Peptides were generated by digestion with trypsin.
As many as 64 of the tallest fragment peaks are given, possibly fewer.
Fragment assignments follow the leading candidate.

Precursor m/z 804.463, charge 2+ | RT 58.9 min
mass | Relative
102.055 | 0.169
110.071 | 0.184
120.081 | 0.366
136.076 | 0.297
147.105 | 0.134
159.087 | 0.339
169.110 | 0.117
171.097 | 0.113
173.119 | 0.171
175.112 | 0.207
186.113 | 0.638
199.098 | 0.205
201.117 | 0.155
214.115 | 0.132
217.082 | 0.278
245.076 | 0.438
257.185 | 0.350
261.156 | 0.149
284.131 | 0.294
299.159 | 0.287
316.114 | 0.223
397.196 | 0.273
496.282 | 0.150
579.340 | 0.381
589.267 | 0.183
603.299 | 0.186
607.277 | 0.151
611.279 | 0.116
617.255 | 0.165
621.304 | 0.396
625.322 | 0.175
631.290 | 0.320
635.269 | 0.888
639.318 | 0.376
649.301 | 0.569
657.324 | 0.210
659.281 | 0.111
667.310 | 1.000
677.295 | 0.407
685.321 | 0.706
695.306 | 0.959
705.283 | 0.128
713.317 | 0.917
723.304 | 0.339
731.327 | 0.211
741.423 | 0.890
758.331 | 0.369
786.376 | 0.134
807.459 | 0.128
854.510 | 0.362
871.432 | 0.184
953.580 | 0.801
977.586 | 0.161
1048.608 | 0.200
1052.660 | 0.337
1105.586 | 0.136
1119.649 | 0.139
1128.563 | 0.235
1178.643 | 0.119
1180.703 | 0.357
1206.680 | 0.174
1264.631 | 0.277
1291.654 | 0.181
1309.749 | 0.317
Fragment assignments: 741.423: y6 | 953.580: y8 | 854.510: y7 | 1180.703: y10 | 1052.660: y9 | 1309.749: y11 | 102.055: imm. E
Call: NALEQVVIPVLQER
Conf.: very likely
PTMs: none
Monoisotopic mass: 1606.9043 Da
Observed mass: 1606.911 Da